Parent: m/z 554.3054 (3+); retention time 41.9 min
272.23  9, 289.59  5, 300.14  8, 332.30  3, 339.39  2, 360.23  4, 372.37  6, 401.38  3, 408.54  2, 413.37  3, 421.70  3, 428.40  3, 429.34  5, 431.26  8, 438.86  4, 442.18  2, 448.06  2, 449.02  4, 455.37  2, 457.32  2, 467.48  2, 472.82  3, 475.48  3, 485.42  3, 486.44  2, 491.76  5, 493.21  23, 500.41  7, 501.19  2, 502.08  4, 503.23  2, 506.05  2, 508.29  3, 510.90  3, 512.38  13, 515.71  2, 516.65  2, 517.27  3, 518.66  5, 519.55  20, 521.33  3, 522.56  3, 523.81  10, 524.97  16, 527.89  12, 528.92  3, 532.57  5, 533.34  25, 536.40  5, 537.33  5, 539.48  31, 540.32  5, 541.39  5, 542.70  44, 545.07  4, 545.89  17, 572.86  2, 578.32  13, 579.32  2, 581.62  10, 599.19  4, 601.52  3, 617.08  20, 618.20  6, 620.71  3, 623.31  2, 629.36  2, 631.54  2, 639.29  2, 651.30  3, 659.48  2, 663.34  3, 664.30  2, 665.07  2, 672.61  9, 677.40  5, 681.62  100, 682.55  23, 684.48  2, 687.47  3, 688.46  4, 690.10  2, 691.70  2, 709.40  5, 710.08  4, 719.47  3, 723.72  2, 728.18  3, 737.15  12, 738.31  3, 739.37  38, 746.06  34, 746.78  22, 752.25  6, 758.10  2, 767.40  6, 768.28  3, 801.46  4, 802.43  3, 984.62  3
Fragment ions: 272.23: a2 | 300.14: b2 | 360.23: y3 | 431.26: y4 | 493.21: b9 2+ | 524.97: y10 2+ | 533.34: b10-H2O 2+ | 542.70: b10 2+ | 578.32: y5 | 579.32: y5 isotope | 581.62: y11 2+ | 617.08: y12 2+ | 672.61: y13-H2O 2+ | 677.40: y6 | 681.62: y13 2+ | 737.15: y14-H2O 2+ | 746.06: y14 2+ | 984.62: b9
Peptide candidates:
1) (cam)-IEEALGDKAVFAGRK - 85%
Mass error: -0.0 ppm
Matched intensity: 45%
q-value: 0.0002
Protein's organism: Mus musculus
Neutral mass: 1659.894 Da
Order not shown by the fragments: G6-A9, G13-K15

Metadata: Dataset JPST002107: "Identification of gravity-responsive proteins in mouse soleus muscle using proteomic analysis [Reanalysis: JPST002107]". organism=Mus musculus. Recorded for this sample: strain: C57BL/6J; material: soleus muscle; treatment: hypergravity. Protease: trypsin. Source instrument: LTQ Orbitrap Elite. Low-resolution MS/MS; allow 0.5 m/z on fragment masses.